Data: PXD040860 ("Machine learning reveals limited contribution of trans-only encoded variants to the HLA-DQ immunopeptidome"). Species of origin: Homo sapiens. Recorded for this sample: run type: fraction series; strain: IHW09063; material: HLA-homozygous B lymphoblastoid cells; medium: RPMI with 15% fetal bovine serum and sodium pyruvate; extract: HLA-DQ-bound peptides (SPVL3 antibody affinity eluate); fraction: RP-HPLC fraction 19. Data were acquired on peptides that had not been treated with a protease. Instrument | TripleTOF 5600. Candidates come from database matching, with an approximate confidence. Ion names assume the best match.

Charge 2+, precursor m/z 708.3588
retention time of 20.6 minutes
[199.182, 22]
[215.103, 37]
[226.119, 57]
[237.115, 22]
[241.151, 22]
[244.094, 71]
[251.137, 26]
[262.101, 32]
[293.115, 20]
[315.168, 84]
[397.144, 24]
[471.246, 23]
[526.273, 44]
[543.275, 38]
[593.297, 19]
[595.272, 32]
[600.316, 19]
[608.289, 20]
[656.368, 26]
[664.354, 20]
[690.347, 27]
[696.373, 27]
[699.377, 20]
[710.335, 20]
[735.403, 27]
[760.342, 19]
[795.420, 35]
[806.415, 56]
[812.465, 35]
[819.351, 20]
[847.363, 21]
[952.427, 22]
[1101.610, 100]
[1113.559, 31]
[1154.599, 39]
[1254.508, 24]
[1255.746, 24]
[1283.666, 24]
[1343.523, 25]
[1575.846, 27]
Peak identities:
m/z 199.18: a2
m/z 244.09: y2-H2O
m/z 262.10: y2
m/z 315.17: internal SNL
m/z 543.28: b5
m/z 656.37: b6
m/z 696.37: b7-NH3
m/z 760.34: y7
m/z 795.42: b8-NH3
m/z 812.47: b8
m/z 1154.60: b11
m/z 1283.67: b12
Likeliest peptide: IIDSNLGVQDVEN, probable, 90%
Mods: none
Formula: C59H98N16O24
Matched intensity: 35%
Bonds covered: 5 of 12
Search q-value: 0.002
Protein: Caspase-10 (CASP10, Q92851)
Measured neutral mass: 1414.703 Da
Order not shown by the fragments: I1-N5, G7-V8, Q9-V11